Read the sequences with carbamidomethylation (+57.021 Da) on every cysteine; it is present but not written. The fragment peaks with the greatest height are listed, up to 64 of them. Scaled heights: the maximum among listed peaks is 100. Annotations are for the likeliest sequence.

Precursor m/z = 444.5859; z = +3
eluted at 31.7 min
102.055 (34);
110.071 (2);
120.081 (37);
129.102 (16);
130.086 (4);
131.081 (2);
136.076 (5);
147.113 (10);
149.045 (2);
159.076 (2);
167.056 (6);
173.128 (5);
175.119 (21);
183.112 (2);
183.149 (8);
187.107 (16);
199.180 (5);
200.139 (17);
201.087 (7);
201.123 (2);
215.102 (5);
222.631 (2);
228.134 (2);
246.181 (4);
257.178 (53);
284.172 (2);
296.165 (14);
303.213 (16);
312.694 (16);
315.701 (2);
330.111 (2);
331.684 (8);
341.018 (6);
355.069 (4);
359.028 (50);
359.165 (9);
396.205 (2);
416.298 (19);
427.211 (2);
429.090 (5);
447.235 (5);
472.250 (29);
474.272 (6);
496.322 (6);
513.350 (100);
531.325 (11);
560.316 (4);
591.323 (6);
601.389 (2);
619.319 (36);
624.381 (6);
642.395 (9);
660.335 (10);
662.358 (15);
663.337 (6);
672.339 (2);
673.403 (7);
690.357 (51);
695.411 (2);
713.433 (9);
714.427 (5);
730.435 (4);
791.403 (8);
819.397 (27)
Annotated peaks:
m/z 175.12: y1
m/z 303.21: y2
m/z 416.30: y3
m/z 513.35: y4
m/z 257.18: y4++
m/z 642.40: y5
m/z 713.43: y6
m/z 359.17: b3
m/z 472.25: b4
m/z 619.32: b5
m/z 690.36: b6
m/z 819.40: b7
m/z 200.14: y3-NH3++
m/z 496.32: y4-NH3
m/z 624.38: y5-H2O
m/z 312.69: y5-H2O++
m/z 672.34: b6-H2O
m/z 591.32: a5
m/z 662.36: a6
m/z 791.40: a7
m/z 201.09: int. AE
m/z 102.06: immonium E
m/z 120.08: immonium F
Interpretation: SRDLFAEPIKR
Posterior probability: 0.99
Lower-ranked matches: none
Mods: none
Formula: C59H98N18O17
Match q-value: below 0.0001
Protein's organism: Nasonia vitripennis
Stretches of unproven order: S1-D3

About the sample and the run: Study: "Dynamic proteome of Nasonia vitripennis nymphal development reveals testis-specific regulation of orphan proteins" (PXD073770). Source species: Nasonia vitripennis. Cleaved with trypsin. Spectra were acquired on Q Exactive HF.